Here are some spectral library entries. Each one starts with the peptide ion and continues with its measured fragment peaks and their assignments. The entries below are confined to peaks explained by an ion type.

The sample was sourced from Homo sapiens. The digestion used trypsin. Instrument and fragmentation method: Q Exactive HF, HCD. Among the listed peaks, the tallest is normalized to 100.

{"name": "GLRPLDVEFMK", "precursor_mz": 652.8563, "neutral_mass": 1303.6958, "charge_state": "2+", "mz": [102.055,104.053,120.081,129.102,130.086,143.118,147.113,171.113,278.153,327.214,425.219,751.442,880.490,1027.556], "ab": [7,15,100,38,20,9,36,6,12,4,7,5,20,14], "assignment": ["Imm-E","Imm-M","Imm-F","y1-H2O","y1-NH3","a2","y1","b2","y2","b3","y3","b7","b8","b9"]}
Posterior probability: 99%